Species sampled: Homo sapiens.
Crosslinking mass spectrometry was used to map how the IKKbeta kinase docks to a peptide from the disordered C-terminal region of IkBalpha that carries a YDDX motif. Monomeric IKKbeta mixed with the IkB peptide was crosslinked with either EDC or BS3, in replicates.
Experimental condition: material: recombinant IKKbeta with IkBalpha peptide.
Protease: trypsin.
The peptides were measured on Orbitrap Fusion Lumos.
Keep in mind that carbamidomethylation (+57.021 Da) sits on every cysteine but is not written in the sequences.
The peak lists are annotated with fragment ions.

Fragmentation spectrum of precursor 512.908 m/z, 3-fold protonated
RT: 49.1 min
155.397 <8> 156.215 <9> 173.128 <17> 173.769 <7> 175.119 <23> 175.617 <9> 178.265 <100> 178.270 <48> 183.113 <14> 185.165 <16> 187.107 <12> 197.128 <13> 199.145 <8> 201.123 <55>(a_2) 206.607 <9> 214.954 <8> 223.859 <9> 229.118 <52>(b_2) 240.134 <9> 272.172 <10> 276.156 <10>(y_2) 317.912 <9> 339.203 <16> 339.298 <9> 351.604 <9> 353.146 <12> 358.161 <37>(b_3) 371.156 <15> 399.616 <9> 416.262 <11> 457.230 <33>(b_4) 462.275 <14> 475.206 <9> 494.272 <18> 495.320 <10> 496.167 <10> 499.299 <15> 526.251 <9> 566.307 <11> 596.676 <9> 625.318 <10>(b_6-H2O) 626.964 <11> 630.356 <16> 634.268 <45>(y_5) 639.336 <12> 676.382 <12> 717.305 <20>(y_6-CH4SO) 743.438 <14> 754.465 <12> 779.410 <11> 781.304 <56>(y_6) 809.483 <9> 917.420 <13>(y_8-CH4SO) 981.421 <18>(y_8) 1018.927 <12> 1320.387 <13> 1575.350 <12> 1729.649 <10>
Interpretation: VEEVVSLM(ox)NEDEK
Confidence in the match: 0.99
PTMs: oxidation on M8; Matched intensity: 34%; Organism: Homo sapiens; Neutral mass: 1535.702 Da; Order not fixed by the main ion series: V1-E2, S6-L7, N9-D11, E12-K13